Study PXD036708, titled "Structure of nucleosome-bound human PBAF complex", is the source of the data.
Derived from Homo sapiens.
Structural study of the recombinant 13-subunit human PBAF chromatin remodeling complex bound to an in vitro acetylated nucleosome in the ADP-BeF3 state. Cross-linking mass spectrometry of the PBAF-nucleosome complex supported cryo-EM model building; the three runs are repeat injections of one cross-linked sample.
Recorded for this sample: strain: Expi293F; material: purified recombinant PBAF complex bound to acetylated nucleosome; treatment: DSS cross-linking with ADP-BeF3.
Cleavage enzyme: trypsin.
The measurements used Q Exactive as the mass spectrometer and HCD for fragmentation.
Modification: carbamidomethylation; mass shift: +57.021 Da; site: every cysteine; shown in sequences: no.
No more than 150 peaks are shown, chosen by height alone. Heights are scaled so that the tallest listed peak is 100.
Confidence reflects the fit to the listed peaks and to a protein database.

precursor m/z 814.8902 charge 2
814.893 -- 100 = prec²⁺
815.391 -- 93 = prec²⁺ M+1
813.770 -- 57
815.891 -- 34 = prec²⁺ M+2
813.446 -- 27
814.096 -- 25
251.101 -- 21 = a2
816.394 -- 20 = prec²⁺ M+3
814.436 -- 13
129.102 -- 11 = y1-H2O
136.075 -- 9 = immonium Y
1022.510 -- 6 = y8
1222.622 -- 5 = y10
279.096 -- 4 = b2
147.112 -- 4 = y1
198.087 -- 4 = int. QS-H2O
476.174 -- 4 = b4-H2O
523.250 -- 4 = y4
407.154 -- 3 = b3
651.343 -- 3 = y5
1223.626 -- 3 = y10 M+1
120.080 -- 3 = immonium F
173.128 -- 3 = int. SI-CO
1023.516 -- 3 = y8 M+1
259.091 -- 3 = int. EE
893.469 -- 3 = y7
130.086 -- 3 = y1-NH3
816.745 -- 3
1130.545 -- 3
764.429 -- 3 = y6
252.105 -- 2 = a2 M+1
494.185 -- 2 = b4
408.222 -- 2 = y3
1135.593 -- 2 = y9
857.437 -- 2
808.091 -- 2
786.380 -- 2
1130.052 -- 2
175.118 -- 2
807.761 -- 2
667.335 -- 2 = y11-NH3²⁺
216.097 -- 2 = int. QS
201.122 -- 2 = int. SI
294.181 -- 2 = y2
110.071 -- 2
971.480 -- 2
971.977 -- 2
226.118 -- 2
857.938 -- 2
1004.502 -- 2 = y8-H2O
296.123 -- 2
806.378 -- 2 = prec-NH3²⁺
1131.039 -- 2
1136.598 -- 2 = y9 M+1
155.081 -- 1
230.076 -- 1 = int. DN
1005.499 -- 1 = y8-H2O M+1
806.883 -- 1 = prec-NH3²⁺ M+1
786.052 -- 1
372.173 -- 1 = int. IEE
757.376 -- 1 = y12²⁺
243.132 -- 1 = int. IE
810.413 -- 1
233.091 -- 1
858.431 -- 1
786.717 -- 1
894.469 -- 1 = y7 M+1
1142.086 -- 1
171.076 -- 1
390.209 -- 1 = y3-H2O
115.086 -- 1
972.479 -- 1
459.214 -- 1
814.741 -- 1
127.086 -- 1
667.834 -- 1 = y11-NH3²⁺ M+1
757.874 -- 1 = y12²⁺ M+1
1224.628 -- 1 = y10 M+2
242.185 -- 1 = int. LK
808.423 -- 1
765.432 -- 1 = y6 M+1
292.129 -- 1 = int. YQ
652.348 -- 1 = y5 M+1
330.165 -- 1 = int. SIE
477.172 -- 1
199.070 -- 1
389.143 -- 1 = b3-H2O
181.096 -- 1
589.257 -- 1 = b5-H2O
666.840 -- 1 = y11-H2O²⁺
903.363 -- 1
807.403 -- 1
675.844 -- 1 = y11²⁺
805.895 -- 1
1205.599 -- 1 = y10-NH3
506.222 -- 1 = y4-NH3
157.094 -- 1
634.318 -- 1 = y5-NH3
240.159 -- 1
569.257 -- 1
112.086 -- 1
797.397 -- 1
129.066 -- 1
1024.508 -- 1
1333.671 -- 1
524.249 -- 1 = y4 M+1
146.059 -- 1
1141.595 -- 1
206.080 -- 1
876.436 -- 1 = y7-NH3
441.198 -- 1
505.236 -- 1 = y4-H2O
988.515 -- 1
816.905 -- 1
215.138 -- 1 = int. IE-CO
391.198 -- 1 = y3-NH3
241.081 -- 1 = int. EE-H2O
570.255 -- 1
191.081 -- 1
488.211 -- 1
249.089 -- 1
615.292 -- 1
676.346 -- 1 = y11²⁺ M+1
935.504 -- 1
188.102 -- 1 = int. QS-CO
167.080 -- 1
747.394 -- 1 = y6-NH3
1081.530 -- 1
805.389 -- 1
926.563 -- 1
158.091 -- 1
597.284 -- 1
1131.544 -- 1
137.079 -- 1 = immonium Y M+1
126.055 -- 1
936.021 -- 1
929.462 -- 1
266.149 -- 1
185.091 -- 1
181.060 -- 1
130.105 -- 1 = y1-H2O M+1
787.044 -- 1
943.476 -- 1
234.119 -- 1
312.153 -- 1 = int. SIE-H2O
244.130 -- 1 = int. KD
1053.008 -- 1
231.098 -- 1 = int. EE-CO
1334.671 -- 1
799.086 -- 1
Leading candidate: DYQSIEELKDNFK
Confidence: secure, 99%
Competing matches: none found
PTMs: none
Molecular formula: C72H109N17O26
Calculated mass: 1627.7730 Da
Matched intensity: 67%
Precursor neutral mass: 1627.766 Da
Order not shown by the fragments: none